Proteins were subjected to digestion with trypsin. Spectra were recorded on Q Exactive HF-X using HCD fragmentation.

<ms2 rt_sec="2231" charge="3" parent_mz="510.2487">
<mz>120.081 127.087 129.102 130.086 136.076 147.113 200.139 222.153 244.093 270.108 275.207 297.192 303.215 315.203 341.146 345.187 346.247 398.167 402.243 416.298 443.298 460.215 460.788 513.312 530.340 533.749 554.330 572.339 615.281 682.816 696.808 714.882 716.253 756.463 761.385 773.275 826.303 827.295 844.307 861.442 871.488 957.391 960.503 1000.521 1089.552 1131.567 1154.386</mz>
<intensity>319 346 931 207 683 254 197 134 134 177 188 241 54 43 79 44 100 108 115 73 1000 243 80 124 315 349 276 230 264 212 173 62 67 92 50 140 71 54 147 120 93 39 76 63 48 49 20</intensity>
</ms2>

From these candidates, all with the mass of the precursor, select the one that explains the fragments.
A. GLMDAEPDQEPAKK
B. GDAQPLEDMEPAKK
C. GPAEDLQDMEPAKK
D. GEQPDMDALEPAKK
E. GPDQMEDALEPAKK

E, namely GPDQMEDALEPAKK. Match counts for b and y ions: 7 for A, 8 for B, 7 for C, 11 for D and 15 for E.

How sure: 99%
Assigned peaks:
y4: 443.298
y1-H2O: 129.102
a2: 127.087
y5-H2O: 554.330
y1: 147.113
PAK internal: 297.192
y5: 572.339
b13-H2O²⁺: 682.816
y1-NH3: 130.086
AK internal: 200.139
y2: 275.207
b3: 270.108
b8: 844.307
b7: 773.275
DQ internal: 244.093
y4²⁺: 222.153
b4: 398.167
y3: 346.247
y8: 871.488
y7: 756.463
PDQ internal: 341.146
b8-H2O: 826.303
PDQMED internal: 716.253
y9: 1000.521
b8-NH3: 827.295
y10: 1131.567
b9: 957.391